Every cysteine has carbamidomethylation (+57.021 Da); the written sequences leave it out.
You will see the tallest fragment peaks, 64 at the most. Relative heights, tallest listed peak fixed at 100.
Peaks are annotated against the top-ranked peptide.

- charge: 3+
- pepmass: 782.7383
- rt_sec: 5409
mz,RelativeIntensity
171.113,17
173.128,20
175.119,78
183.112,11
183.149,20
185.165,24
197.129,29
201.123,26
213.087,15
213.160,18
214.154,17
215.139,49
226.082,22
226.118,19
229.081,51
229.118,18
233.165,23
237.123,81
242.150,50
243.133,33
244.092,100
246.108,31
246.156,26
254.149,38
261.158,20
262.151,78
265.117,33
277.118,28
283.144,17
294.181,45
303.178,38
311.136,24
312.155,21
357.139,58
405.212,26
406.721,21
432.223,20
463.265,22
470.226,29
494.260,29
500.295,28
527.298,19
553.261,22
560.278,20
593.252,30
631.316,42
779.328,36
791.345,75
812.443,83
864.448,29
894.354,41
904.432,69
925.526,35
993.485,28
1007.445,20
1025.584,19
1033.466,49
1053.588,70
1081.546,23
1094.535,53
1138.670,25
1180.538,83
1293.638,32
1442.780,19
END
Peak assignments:
175.119 y1 +R
303.178 y2 +Q
432.223 y3 +E
560.278 y4 +Q
631.316 y5 +A
791.345 y6 +C
904.432 y7 +L
1033.466 y8 +E
1180.538 y9 +F
1293.638 y10 +I
500.295 b4
812.443 b8
406.721 b8^2
925.526 b9 +L
463.265 b9^2
1053.588 b10 +Q
527.298 b10^2
1442.780 b13 +IFE
1025.584 a10
254.149 int(VPG)
294.181 int(PVP)
Shortlist: {"FRPVPGSALQIFELCAQEQR": "99%"}
Modified residues: only the fixed ones
Formula: C104H164N30O30S
Error: -0.8 ppm
Explained intensity: 40%
Bond coverage: 13 of 19
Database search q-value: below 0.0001
Protein match: eEF1A lysine and N-terminal methyltransferase (METTL13, Q8N6R0)
Neutral mass: 2345.193 Da
Residues whose order the peaks leave open: F1-V4, P5-A8

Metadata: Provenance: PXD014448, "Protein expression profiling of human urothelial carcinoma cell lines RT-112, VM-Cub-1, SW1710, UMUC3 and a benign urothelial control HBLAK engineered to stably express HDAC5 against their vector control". Species sampled: Homo sapiens. The study examines how stable lentiviral overexpression of HDAC5 changes the proteome of four urothelial carcinoma cell lines (RT112, VM-Cub-1, SW1710, UM-UC-3), each compared with its vector-only control. A benign immortalized urothelial cell line (HBLAK) with vector only was included as a non-cancerous reference. Cleavage enzyme: trypsin. MS/MS on Q Exactive, fragmentation by HCD.